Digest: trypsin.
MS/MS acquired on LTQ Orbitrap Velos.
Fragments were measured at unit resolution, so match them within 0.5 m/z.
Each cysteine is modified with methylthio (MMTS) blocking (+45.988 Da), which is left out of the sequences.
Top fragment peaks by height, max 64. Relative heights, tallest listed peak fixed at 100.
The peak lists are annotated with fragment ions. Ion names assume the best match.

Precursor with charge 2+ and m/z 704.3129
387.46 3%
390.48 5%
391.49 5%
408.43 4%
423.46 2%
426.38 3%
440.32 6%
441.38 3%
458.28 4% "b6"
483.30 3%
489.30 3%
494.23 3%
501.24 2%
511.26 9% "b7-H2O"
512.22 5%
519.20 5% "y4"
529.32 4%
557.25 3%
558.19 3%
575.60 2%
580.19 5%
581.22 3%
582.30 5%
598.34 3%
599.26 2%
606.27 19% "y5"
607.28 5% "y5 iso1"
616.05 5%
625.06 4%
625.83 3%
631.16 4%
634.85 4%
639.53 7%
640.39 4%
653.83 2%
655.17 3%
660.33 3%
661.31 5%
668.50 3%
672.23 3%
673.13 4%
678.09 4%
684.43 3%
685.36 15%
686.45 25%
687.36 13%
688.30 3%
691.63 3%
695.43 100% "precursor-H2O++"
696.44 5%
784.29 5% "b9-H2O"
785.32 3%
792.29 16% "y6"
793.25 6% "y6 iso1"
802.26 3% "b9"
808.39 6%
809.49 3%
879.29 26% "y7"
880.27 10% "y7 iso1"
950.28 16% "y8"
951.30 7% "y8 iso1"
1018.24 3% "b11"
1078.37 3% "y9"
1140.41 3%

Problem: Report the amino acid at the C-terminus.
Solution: Arginine, i.e. R.

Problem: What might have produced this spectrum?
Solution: TGGGGQASWSETNR
Estimated confidence: high

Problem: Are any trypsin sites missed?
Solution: No.

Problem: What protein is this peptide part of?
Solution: Splicing factor 3A subunit 2 (BEMITA_LOCUS14048, A0A9P0F817), residues 11 to 24.